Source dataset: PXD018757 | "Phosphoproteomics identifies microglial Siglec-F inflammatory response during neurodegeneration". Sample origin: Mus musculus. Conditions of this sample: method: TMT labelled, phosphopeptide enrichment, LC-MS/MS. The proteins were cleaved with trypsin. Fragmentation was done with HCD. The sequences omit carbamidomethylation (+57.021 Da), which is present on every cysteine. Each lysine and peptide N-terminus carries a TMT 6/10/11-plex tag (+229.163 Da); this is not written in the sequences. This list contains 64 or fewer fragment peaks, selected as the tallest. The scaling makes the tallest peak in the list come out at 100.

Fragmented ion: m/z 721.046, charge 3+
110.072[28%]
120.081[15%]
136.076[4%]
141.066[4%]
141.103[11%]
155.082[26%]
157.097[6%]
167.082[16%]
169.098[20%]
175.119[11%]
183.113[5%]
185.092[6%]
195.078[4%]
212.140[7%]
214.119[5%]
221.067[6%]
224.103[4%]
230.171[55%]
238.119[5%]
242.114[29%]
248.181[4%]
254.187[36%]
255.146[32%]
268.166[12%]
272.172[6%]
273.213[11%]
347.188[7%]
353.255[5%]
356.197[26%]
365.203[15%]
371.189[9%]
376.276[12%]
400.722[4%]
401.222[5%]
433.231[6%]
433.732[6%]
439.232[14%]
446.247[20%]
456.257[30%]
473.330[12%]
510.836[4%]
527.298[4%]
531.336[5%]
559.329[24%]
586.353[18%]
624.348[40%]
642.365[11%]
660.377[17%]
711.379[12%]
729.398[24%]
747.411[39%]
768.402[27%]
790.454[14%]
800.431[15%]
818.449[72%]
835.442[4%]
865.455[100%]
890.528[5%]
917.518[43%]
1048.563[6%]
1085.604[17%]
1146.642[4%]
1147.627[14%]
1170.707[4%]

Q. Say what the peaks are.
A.
865.455,y9
818.449,b6
230.171,whole tag
917.518,b7
624.348,y6
747.411,b5
255.146,y2-NH3
456.257,y4
242.114,internal-PGS
768.402,y8
155.082,internal-PG
356.197,y7++
559.329,b3
729.398,b5-H2O
169.098,internal-PA
446.247,b2
660.377,b4
1085.604,b9-H3PO4
167.082,internal-SP-H2O
800.431,b6-H2O
790.454,a6
439.232,y4-NH3
711.379,y7
268.166,internal-LPG
141.103,internal-PA-CO
175.119,y1
642.365,b4-H2O
347.188,y7-H2O++
272.172,y2
185.092,internal-SP
157.097,internal-SP-CO
433.732,y9++ isotope
433.231,y9++
531.336,a3
224.103,internal-PGS-H2O
527.298,y5

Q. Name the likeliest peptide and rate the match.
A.
1. ESITSAVVS(ph)LPGSPAPSPR (confidence 99%)

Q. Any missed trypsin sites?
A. Zero.